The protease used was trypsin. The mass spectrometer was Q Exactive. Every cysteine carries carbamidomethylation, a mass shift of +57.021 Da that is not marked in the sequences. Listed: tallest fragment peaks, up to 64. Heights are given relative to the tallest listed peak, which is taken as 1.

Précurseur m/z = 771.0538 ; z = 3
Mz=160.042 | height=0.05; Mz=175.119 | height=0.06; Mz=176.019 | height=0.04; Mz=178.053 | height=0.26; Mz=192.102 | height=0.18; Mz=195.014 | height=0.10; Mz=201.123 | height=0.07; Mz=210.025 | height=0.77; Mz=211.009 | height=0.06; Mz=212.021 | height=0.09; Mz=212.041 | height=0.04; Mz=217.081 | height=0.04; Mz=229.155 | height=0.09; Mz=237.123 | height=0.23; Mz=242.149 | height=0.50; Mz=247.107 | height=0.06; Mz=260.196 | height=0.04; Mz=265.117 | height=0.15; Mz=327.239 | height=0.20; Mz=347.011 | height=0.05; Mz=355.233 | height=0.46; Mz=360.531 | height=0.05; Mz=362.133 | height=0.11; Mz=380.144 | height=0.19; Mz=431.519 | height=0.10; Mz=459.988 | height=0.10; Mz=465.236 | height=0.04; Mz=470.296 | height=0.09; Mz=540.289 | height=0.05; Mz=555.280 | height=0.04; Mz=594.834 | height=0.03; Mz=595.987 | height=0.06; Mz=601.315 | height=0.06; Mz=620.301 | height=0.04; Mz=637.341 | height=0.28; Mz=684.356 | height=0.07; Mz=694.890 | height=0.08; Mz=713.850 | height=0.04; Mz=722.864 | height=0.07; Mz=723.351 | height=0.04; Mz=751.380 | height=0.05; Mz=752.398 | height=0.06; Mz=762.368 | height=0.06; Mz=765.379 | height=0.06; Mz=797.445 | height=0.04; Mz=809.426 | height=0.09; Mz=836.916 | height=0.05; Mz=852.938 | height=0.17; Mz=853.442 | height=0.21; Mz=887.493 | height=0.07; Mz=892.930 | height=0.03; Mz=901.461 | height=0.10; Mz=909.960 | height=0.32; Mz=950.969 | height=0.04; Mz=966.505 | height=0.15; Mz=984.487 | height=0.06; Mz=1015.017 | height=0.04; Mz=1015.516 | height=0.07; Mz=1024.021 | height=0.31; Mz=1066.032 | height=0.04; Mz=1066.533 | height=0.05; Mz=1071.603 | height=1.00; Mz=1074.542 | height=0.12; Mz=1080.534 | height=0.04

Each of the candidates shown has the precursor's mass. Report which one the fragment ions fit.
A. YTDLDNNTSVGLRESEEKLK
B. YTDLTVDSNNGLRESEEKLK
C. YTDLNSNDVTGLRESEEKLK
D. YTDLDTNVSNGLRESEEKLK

C fits best. Matched fragment ions of the b and y series: 8 for A, 9 for B, 12 for C and 8 for D.

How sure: 99%
Fragment ions: 260.20 -> y2, 594.83 -> y10++, 694.89 -> y12++, 752.40 -> y13++, 809.43 -> y14++, 852.94 -> y15++, 909.96 -> y16++, 966.51 -> y17++, 1024.02 -> y18++, 1074.54 -> y19++, 265.12 -> b2, 380.14 -> b3, 1015.02 -> y18-H2O++, 1066.03 -> y19-NH3++, 247.11 -> b2-H2O, 362.13 -> b3-H2O, 237.12 -> a2, 765.38 -> precursor-NH3+++, 853.44 -> y15++ isotope, 1015.52 -> y18-H2O++ isotope, 1066.53 -> y19-NH3++ isotope